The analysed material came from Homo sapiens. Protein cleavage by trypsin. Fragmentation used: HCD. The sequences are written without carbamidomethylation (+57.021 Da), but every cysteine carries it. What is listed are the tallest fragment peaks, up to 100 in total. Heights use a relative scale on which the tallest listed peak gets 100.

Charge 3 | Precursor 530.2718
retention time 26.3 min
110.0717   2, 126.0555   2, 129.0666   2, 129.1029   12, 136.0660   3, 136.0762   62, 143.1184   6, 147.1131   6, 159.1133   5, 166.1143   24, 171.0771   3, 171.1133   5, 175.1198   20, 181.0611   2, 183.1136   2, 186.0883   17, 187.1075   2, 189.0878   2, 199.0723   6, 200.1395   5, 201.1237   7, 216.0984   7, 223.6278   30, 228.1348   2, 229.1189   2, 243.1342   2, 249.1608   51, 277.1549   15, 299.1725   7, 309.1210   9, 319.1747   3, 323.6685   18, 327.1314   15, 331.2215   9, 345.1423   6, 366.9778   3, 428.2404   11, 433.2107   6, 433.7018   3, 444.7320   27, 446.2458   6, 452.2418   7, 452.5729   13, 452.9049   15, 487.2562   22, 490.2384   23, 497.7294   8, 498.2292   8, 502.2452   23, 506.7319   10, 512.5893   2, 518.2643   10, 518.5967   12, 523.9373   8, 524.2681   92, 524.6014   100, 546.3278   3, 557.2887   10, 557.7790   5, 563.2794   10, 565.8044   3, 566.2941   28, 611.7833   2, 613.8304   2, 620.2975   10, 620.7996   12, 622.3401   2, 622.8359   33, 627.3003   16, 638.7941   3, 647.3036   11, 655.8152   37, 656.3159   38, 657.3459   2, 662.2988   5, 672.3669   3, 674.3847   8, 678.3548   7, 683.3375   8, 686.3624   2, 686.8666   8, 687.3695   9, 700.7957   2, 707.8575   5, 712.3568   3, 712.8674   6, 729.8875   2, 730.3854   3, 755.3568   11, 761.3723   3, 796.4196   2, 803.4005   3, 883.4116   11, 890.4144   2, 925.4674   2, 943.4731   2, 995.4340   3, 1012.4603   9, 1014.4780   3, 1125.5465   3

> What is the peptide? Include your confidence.
1. ESQLKDLEAEN[+0.9840]RR	confident

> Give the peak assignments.
parent-NH3³⁺ 524.60, parent-H2O³⁺ 524.27, y10²⁺ 622.84, y3²⁺ 223.63, y9²⁺ 566.29, y7²⁺ 444.73, y2²⁺ 166.11, y8²⁺ 502.25, y12³⁺ 487.26, y1 175.12, y5²⁺ 323.67, b3-H2O 327.13, y3-H2O 428.24, b10-H2O²⁺ 563.28, y11²⁺ iso1 687.37, y2 331.22, y11²⁺ 686.87, b6-H2O 683.34, internal DL-CO 201.12, y11-NH3²⁺ 678.35, internal SQ 216.10, b3 345.14, b2-H2O 199.07, y3 446.25, y9-NH3²⁺ 557.78, y12²⁺ 730.39, b10-H2O 1125.55, a2 189.09, internal LE 243.13, b8 943.47, b7-H2O 796.42, y10-H2O²⁺ 613.83, internal DL 229.12, b8-H2O 925.47